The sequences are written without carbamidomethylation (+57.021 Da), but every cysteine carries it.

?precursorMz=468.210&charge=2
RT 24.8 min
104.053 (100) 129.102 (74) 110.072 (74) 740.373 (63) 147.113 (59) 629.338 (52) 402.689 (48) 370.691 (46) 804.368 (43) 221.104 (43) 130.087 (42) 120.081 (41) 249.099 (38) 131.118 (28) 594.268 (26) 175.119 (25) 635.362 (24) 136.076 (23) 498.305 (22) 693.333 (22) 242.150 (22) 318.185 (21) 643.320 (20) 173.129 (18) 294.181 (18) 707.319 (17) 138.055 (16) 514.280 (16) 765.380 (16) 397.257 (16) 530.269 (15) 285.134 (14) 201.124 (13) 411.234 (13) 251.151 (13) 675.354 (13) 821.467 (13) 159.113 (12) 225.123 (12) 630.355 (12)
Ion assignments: 104.053 immonium M | 110.072 immonium H | 120.081 immonium F | 129.102 y1-H2O | 130.087 y1-NH3 | 147.113 y1 | 294.181 y2 | 370.691 y6-CH4SO++ | 402.689 y6++ | 514.280 y4-CH4SO | 643.320 y5-CH4SO | 707.319 y5 | 740.373 y6-CH4SO | 804.368 y6
Sequences that fit: {"MPEM(ox)HFK": "very strong, 98%"}
Mods: oxidation on M4
Formula: C41H62N10O11S2
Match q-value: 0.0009
Species: Homo sapiens
Measured neutral mass: 934.405 Da
Residues whose order the peaks leave open: E3-H5

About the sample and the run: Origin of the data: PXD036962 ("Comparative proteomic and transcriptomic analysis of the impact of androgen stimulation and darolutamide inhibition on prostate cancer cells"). Taxon: Homo sapiens. Androgen-sensitive VCaP prostate cancer cells were stimulated with the synthetic androgen R1881 and treated with the AR antagonist darolutamide, and profiled by label-free proteomics at two time points. The study compares protein responses with transcript responses to androgen stimulation and AR inhibition. Experimental condition: strain: VCaP; material: prostate cancer cell line. Digestion was done with trypsin. Measured on Q Exactive Plus (HCD).